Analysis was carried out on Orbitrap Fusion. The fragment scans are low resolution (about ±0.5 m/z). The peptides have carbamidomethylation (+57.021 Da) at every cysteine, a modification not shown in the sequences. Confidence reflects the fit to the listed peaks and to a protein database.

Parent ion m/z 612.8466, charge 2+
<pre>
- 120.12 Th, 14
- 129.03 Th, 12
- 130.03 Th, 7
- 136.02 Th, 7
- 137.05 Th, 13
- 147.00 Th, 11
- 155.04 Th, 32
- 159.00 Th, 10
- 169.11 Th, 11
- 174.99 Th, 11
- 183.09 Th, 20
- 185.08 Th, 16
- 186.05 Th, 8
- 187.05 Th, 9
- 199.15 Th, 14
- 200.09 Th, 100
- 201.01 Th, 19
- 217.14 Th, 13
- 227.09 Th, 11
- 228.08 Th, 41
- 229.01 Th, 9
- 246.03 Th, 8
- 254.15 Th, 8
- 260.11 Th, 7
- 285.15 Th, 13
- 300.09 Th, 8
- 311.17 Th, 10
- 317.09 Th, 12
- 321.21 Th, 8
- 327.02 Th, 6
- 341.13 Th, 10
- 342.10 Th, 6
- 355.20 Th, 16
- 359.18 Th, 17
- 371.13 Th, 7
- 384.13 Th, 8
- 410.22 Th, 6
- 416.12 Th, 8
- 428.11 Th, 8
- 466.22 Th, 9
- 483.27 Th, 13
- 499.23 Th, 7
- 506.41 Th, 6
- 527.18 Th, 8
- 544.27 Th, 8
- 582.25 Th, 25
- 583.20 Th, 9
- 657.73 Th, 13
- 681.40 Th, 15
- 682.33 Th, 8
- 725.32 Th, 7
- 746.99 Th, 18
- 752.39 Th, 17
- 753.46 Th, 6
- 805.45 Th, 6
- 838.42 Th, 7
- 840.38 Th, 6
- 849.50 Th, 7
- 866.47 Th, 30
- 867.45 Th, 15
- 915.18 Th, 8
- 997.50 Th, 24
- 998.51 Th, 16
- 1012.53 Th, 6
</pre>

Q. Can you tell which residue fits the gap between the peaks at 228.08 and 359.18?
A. The observed gap, 131.10, agrees with the residue mass of methionine (M), 131.04.

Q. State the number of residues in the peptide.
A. Residue count: 11.

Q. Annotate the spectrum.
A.
y1-H2O: 137.05
y1: 155.04
a2: 200.09
b2: 228.08
y2: 254.15
b3-H2O: 341.13
y3: 355.20
b3: 359.18
y4-NH3: 466.22
y4: 483.27
y9^2: 499.23
b5-NH3: 527.18
b5: 544.27
y5: 582.25
y5+i: 583.20
y6: 681.40
y6+i: 682.33
b7-NH3: 725.32
y7: 752.39
y7+i: 753.46
y8-NH3: 849.50
y8: 866.47
y8+i: 867.45
y9: 997.50
y9+i: 998.51

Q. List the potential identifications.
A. NLMNAVVQTVK(+8.01) [firm, 99%]

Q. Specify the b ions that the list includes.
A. b2, b3 and b5.

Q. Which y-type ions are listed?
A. y1, y2, y3, y4, y5, y6, y7, y8 and y9.

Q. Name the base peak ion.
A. m/z 200.09 is assigned as a2, that is, the first 2 residues (NL), charge 1+, minus CO.

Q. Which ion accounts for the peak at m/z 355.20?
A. The annotation at m/z 355.20 is y3, which stands for the last 3 residues (TVK), charge 1+.